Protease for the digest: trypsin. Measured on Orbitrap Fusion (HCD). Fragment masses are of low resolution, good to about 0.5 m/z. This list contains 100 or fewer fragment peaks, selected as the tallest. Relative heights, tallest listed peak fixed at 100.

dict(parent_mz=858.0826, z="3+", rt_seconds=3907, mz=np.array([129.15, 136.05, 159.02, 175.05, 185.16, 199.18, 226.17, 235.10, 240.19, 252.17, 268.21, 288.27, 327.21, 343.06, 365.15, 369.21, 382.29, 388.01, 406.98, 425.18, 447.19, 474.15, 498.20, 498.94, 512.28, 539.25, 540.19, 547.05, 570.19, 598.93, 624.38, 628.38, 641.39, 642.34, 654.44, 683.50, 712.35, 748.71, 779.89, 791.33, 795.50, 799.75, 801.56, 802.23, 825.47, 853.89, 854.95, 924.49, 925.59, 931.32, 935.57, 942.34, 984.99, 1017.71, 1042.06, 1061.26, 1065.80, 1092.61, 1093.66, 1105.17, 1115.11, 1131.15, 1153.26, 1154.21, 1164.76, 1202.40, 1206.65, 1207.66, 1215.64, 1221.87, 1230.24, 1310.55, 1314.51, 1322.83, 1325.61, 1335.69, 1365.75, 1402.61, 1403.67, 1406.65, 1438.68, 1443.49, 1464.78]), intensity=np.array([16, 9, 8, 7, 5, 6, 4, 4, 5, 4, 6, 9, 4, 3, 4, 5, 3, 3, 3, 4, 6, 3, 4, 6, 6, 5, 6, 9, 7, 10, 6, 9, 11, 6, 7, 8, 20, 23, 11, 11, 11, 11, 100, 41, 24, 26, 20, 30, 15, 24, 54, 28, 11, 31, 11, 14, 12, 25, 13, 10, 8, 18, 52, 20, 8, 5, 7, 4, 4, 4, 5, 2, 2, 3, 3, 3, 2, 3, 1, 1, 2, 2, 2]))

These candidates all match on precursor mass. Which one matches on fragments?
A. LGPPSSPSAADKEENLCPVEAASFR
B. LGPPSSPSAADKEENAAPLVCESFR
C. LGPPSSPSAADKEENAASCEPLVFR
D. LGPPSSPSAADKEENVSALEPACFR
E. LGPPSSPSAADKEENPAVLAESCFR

E = LGPPSSPSAADKEENPAVLAESCFR. Totals of matched b and y ions: 17 for A, 17 for B, 16 for C, 16 for D and 22 for E.

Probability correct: 0.99
What each peak is: 175.05 -> y1 | 425.18 -> y3 | 512.28 -> y4 | 641.39 -> y5 | 712.35 -> y6 | 825.47 -> y7 | 924.49 -> y8 | 1092.61 -> y10 | 547.05 -> y10++ | 1206.65 -> y11 | 1335.69 -> y12 | 1464.78 -> y13 | 1017.71 -> y19++ | 1061.26 -> y20++ | 1153.26 -> y22++ | 801.56 -> y23+++ | 1230.24 -> y24++ | 268.21 -> b3 | 365.15 -> b4 | 539.25 -> b6 | 931.32 -> b19++ | 624.38 -> y5-NH3 | 1065.80 -> b22-H2O++ | 240.19 -> a3 | 642.34 -> y5 13C | 1093.66 -> y10 13C | 1207.66 -> y11 13C